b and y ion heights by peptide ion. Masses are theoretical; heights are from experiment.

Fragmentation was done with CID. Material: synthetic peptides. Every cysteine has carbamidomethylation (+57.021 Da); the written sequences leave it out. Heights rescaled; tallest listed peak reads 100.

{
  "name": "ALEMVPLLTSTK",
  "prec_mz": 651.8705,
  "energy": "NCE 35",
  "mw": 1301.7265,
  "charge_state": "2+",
  "masses": [185.13,248.16,314.17,331.71,335.19,380.23,429.77,436.24,445.21,495.29,544.28,549.32,559.81,616.35,641.33,662.41,754.42,759.46,858.53,867.50,968.55,989.57,1055.58,1118.61,1156.63,1231.70],
  "heights": [1,1,6,1,3,5,1,7,10,1,47,2,12,1,1,1,1,100,18,5,3,16,1,11,1,1],
  "ann": ["b(2)","y(2)","b(3)","y(6) 2+","y(3)","y(7) 2+","y(8) 2+","y(4)","b(4)","y(9) 2+","b(5)","y(5)","y(10) 2+","y(11) 2+","b(6)","y(6)","b(7)","y(7)","y(8)","b(8)","b(9)","y(9)","b(10)","y(10)","b(11)","y(11)"]
}

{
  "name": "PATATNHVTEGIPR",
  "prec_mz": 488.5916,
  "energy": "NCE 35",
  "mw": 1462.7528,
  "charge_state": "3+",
  "masses": [169.10,175.12,193.13,221.64,270.14,272.17,286.16,336.69,341.18,347.17,385.26,386.22,396.70,442.23,442.28,447.23,454.75,511.75,511.77,540.26,556.27,562.30,571.32,597.81,645.33,648.34,672.37,683.86,693.33,771.44,792.40,893.45,908.49,1022.49,1022.54,1079.51,1123.59,1192.60],
  "heights": [9,1,1,1,3,6,1,2,2,28,2,2,38,13,13,7,3,6,6,3,2,11,12,16,1,100,77,33,12,9,1,1,1,1,1,1,1,1],
  "ann": ["b(2)","y(1)","y(3) 2+","y(4) 2+","b(3)","y(2)","y(5) 2+","y(6) 2+","b(4)","b(7) 2+","y(3)","y(7) 2+","b(8) 2+","b(5)","y(4)","b(9) 2+","y(8) 2+","b(10) 2+","y(9) 2+","b(11) 2+","b(6)","y(10) 2+","y(5)","y(11) 2+","b(13) 2+","y(12) 2+","y(6)","y(13) 2+","b(7)","y(7)","b(8)","b(9)","y(8)","b(10)","y(9)","b(11)","y(10)","b(12)"]
}

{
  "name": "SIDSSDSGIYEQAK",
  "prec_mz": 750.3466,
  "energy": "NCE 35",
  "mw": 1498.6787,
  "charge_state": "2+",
  "masses": [218.15,316.15,346.21,403.18,448.23,475.25,490.21,505.74,549.26,592.78,605.24,638.31,650.29,692.27,706.83,751.40,808.42,862.38,895.45,1010.48,1025.44,1097.51,1154.48,1184.54,1282.54,1299.57,1353.58],
  "heights": [2,9,10,5,1,28,3,1,3,1,13,100,37,14,2,1,44,36,38,36,15,27,13,22,11,46,11],
  "ann": ["y(2)","b(3)","y(3)","b(4)","y(8) 2+","y(4)","b(5)","y(9) 2+","y(10) 2+","y(11) 2+","b(6)","y(5)","y(12) 2+","b(7)","y(13) 2+","y(6)","y(7)","b(9)","y(8)","y(9)","b(10)","y(10)","b(11)","y(11)","b(12)","y(12)","b(13)"]
}

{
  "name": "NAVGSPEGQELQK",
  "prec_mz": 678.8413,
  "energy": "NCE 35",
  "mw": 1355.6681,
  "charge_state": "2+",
  "masses": [275.17,285.16,342.18,388.26,416.21,429.21,464.74,508.26,517.30,526.26,536.77,586.30,621.82,645.36,655.30,702.38,712.33,831.42,840.38,928.47,969.43,1015.51,1072.53,1082.51,1171.60,1210.57],
  "heights": [4,27,5,6,1,15,5,2,10,1,3,69,6,2,5,8,1,2,4,79,6,19,100,8,8,12],
  "ann": ["y(2)","b(3)","b(4)","y(3)","y(7) 2+","b(5)","y(8) 2+","y(9) 2+","y(4)","b(6)","y(10) 2+","y(11) 2+","y(12) 2+","y(5)","b(7)","y(6)","b(8)","y(7)","b(9)","y(8)","b(10)","y(9)","y(10)","b(11)","y(11)","b(12)"]
}

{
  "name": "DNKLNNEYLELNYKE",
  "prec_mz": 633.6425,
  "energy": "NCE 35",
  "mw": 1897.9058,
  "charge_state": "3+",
  "masses": [220.11,230.08,236.13,276.16,277.13,293.15,333.68,350.17,358.17,398.20,414.70,439.22,454.74,471.26,496.23,536.27,552.77,553.26,585.30,617.29,657.81,666.35,673.83,699.34,714.84,730.85,771.38,795.39,812.39,828.38,835.43,876.43,892.45,908.47,991.45,1071.54,1104.53,1200.58,1233.57,1346.66,1460.70,1623.76],
  "heights": [1,1,1,6,3,1,2,1,5,1,9,7,7,4,11,6,37,37,7,26,2,25,13,2,2,7,3,26,35,10,4,100,18,17,7,4,4,1,2,1,1,1],
  "ann": ["y(3) 2+","b(2)","b(4) 2+","y(2)","y(4) 2+","b(5) 2+","y(5) 2+","b(6) 2+","b(3)","y(6) 2+","b(7) 2+","y(3)","y(7) 2+","b(4)","b(8) 2+","y(8) 2+","b(9) 2+","y(4)","b(5)","b(10) 2+","y(10) 2+","y(5)","b(11) 2+","b(6)","y(11) 2+","b(12) 2+","y(12) 2+","y(6)","b(13) 2+","b(7)","y(13) 2+","b(14) 2+","y(14) 2+","y(7)","b(8)","y(8)","b(9)","y(9)","b(10)","b(11)","b(12)","b(13)"]
}

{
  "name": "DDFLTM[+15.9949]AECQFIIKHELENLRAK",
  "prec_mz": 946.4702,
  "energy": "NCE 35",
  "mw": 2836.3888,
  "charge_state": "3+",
  "masses": [301.19,374.25,378.13,422.26,486.78,487.34,491.21,555.31,592.26,601.38,619.35,675.90,730.42,732.44,739.30,805.97,810.33,843.50,864.90,870.00,939.38,950.02,972.55,997.95,1014.54,1050.06,1054.49,1099.41,1109.61,1119.02,1123.57,1174.10,1176.04,1227.47,1230.64,1232.58,1237.70,1304.17,1310.63,1346.15,1350.79,1361.69,1374.53,1463.87,1487.62,1600.70,1610.94,1728.80,1739.00],
  "heights": [1,1,9,1,1,2,5,9,5,5,7,6,4,9,2,6,4,10,8,39,1,4,5,7,36,58,14,1,20,32,54,100,9,3,16,4,4,2,1,2,3,1,2,3,1,1,1,1,1],
  "ann": ["y(5) 2+","y(3)","b(3)","y(7) 2+","y(8) 2+","y(4)","b(4)","y(9) 2+","b(5)","y(5)","y(10) 2+","y(11) 2+","y(6)","y(12) 2+","b(6)","y(13) 2+","b(7)","y(7)","b(14) 2+","y(14) 2+","b(8)","y(15) 2+","y(8)","b(16) 2+","y(16) 2+","y(17) 2+","b(17) 2+","b(9)","y(9)","b(18) 2+","y(18) 2+","y(19) 2+","b(19) 2+","b(10)","y(20) 2+","b(20) 2+","y(10)","y(21) 2+","b(21) 2+","b(22) 2+","y(11)","y(22) 2+","b(11)","y(12)","b(12)","b(13)","y(13)","b(14)","y(14)"]
}